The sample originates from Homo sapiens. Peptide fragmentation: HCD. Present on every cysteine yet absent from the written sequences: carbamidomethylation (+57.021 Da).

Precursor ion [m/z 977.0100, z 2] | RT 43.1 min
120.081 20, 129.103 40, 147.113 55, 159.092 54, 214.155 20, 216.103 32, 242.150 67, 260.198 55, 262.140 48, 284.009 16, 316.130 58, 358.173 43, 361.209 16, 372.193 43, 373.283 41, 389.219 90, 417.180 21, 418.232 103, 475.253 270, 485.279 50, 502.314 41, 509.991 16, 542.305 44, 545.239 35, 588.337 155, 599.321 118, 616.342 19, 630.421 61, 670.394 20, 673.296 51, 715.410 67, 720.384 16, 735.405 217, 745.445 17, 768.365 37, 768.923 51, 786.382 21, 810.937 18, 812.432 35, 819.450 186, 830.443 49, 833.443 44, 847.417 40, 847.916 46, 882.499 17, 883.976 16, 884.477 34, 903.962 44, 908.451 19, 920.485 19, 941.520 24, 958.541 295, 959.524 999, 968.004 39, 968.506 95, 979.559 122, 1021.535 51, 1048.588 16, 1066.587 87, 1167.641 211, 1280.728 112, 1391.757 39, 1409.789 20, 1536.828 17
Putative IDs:
  WETGAQITSPHDKEILK (prob. 0.99)
Modifications: none
Monoisotopic mass: 1952.0003 Da
Precursor mass error: +2.6 ppm
Explained intensity: 37%
Bonds covered: 14 of 16
Taxon: Homo sapiens
Neutral mass: 1952.005 Da
Order not fixed by the main ion series: G4-A5, K13-E14
Labelled peaks: y1-18 (129.103) | y1 (147.113) | Imm-W (159.092) | y2 (260.198) | b2 (316.130) | int TGAQ (358.173) | y3 (373.283) | b3 (417.180) | b5 (545.239) | y5 (630.421) | b6 (673.296) | y6 (745.445) | b7-18 (768.365) | y14^2+ (768.923) | b7 (786.382) | y15-17^2+ (810.937) | y15^2+ (819.450) | b15^2+ (847.417) | b15^2+ isotope (847.916) | y7 (882.499) | y16^2+ (883.976) | y16^2+ isotope (884.477) | b16^2+ (903.962) | p-18^2+ (968.004) | p-17^2+ (968.506) | y8 (979.559) | y9-18 (1048.588) | y9 (1066.587) | y10 (1167.641) | y11 (1280.728) | y12-17 (1391.757) | y14 (1536.828)